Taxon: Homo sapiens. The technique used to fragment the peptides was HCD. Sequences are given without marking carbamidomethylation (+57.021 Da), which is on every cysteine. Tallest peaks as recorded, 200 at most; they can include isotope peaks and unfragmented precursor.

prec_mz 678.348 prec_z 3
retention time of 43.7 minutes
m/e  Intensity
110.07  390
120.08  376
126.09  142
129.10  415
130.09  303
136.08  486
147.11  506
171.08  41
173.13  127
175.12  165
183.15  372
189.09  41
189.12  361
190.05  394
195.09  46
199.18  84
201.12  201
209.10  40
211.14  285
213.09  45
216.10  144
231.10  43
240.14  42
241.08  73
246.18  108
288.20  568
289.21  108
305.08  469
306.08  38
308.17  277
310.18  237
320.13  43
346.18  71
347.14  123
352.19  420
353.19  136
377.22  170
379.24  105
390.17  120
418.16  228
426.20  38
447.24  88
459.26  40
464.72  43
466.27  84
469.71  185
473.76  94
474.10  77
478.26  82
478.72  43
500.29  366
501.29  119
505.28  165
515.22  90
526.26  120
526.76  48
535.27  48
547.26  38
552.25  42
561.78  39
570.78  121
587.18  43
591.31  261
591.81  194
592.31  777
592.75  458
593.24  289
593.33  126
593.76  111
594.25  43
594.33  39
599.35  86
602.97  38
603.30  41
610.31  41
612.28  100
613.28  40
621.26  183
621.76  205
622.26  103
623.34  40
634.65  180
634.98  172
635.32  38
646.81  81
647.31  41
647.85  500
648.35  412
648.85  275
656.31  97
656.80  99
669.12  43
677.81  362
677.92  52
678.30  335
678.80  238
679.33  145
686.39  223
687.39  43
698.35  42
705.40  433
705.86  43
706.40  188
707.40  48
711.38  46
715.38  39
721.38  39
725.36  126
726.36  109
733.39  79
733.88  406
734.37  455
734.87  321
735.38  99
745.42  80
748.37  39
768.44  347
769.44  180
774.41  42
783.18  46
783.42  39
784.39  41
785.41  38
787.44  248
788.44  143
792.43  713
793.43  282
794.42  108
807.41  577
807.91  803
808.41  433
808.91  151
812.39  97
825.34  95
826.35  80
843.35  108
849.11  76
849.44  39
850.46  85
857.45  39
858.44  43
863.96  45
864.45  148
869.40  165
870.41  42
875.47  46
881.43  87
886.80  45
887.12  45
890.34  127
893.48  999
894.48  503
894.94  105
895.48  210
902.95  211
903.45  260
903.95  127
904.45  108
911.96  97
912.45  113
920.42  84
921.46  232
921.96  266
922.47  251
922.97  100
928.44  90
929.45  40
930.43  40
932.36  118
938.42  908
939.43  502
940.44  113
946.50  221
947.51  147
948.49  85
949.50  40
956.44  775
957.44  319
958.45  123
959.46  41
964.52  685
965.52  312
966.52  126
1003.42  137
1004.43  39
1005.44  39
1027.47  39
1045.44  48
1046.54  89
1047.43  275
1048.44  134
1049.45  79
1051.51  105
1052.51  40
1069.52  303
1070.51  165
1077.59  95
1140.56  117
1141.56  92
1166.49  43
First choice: LPPASSGDSGSLATSISQMVK
Conf.: 0.98
Formula: C85H145N23O32S | Explained intensity: 37% | Bond coverage: 15 of 20 | Protein match: Integrin-linked kinase-associated serine/threonine phosphatase 2C (ILKAP, Q9H0C8) | Protein's organism: Homo sapiens | Residues whose order the peaks leave open: L1-P2, P3-A4, S6-D8, S9-G10
Annotation: 893.48 -> y8 | 938.42 -> b11-H2O | 592.31 -> y5 | 956.44 -> b11 | 792.43 -> y7 | 964.52 -> y9 | 147.11 -> y1 | 894.48 -> y8 iso1 | 939.43 -> b11-H2O iso1 | 705.40 -> y6 | 129.10 -> y1-H2O | 183.15 -> a2 | 957.44 -> b11 iso1 | 965.52 -> y9 iso1 | 130.09 -> y1-NH3 | 1069.52 -> b12 | 211.14 -> b2 | 793.43 -> y7 iso1 | 903.45 -> y19-H2O(2+) iso1 | 946.50 -> y9-H2O | 902.95 -> y19-H2O(2+) | 895.48 -> y8 iso2 | 706.40 -> y6 iso1 | 377.22 -> y3 | 505.28 -> y4 | 869.40 -> b10 | 947.51 -> y9-H2O iso1 | 903.95 -> y19-H2O(2+) iso2 | 725.36 -> b8 | 966.52 -> y9 iso2 | 347.14 -> SQM internal | 1140.56 -> b13 | 940.44 -> b11-H2O iso2 | 726.36 -> b8 iso1 | 246.18 -> y2 | 904.45 -> y19-H2O(2+) iso3 | 379.24 -> b4 | 1051.51 -> b12-H2O | 911.96 -> y19(2+) | 1077.59 -> y10 | 473.76 -> y9-H2O(2+) | 1141.56 -> b13 iso1 | 928.44 -> a11 | 447.24 -> y8(2+) | 466.27 -> b5 | 875.47 -> y8-H2O | 784.39 -> y16(2+) | 929.45 -> a11 iso1 | 1052.51 -> b12-H2O iso1